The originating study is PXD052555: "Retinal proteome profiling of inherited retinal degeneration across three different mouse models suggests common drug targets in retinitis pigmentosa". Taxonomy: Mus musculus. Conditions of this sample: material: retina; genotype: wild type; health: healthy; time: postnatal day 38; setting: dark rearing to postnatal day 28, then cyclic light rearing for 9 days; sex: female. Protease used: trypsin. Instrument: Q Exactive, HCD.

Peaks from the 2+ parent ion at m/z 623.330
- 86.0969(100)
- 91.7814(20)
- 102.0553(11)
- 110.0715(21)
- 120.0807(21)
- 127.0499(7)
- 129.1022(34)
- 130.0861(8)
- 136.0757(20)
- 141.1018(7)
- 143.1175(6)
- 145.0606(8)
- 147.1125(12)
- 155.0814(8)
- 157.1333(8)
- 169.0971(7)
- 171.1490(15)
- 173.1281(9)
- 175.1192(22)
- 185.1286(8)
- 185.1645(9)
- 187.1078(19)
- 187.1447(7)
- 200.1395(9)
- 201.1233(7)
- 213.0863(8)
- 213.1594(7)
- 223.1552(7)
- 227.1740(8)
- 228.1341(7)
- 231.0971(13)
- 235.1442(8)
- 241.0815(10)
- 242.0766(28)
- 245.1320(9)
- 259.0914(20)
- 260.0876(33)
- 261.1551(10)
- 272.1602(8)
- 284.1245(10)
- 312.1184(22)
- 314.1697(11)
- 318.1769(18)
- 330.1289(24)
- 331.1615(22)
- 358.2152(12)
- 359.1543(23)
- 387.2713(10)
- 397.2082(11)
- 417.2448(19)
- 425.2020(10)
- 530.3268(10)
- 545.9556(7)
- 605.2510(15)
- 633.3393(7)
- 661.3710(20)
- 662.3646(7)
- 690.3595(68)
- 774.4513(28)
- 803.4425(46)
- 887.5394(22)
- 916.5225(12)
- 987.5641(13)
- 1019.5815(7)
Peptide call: EEALLGMDLVR - confident
Elemental formula: C53H92N14O18S
Calculated monoisotopic mass: 1244.6435 Da
Explained intensity: 39%
Protein: Secernin-3 (Scrn3, Q3TMH2)
Protein positions: 104-114
Species: Mus musculus
Stretches of unproven order: M7-D8, L9-V10
Fragment ions: 86.0969 is immonium L/I | 102.0553 is a1 | 175.1192 is y1 | 231.0971 is a2 | 241.0815 is b2-H2O | 259.0914 is b2 | 312.1184 is b3-H2O | 314.1697 is internal-EAL | 330.1289 is b3 | 387.2713 is y3 | 425.2020 is b4-H2O | 633.3393 is y5 | 690.3595 is y6 | 803.4425 is y7 | 916.5225 is y8 | 987.5641 is y9
Likely also present: GSDVIIMLVGNK [z=2] - 145.0606 is b2 | 147.1125 is y1 | 260.0876 is b3 | 261.1551 is y2 | 318.1769 is y3 | 359.1543 is b4 | 417.2448 is y4 | 530.3268 is y5 | 661.3710 is y6 | 774.4513 is y7 | 887.5394 is y8